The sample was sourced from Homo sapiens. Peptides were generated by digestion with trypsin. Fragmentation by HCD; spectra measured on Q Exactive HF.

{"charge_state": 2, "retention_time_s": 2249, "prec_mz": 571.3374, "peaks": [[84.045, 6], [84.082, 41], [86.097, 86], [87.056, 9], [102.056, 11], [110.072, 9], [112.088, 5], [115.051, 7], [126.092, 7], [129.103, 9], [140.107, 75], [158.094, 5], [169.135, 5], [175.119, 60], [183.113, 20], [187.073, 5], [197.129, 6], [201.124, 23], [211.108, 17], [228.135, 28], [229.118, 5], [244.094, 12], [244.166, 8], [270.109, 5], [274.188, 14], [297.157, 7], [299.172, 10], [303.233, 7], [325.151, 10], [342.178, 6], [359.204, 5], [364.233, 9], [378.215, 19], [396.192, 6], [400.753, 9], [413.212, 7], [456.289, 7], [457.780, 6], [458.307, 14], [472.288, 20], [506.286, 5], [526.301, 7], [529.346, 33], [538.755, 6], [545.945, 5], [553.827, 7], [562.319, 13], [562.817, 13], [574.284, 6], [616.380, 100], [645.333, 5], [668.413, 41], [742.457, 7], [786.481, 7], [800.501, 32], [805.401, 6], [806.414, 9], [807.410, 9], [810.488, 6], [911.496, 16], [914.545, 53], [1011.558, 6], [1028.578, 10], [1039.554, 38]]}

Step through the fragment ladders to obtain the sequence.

From precursor m/z 571.3374 and charge 2+, the neutral mass comes to 1140.660 Da.

y series (read from the C-terminus; start 19.018, water plus a proton):
y1 175.119: +156.101 = R
y2 274.188: +99.069 = V
y(n) 458.307: +184.119 = a gap that could be A + L/I
y(n) 529.346: +71.039 = A
y(n) 616.380: +87.034 = S
y(n) 800.501: +184.121 = a gap that could be A + L/I
y(n) 914.545: +114.044 = N
y(n) 1028.578: +114.033 = N
Whole peptide (MH+) minus the last y ion: 113.09 = L/I

Reading from the N-terminal end, the b series starts at a proton (1.007):
b2 228.135: +227.128 = a gap that could be A + R, or L/I + N, or Q + V
b3 342.178: +114.043 = N
b(n) 526.301: +184.123 = a gap that could be A + L/I

These steps get as far as LNN{184.123}SA{184.119}VR, leaving the gaps open. Each L may be isoleucine.

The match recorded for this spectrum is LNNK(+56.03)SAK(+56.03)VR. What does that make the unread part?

184.123: K(+56.03), 184.121 by calculation
184.119: K(+56.03), 184.121 by calculation
The whole peptide comes to 1140.662 Da, against 1140.660 measured.

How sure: probable, 90%
Identified fragments:
- 86.097: L/I immonium
- 87.056: N immonium
- 112.088: R-NH3 immonium
- 158.094: y1-NH3
- 175.119: y1
- 211.108: b2-NH3
- 228.135: b2
- 274.188: y2
- 299.172: int(NK(+56.03))
- 325.151: b3-NH3
- 342.178: b3
- 400.753: y6++
- 413.212: int(NNK(+56.03))
- 457.780: y7++
- 458.307: y3
- 506.286: y8-NH3++
- 526.301: b4
- 529.346: y4
- 616.380: y5
- 800.501: y6
- 914.545: y7
- 1011.558: y8-NH3
- 1028.578: y8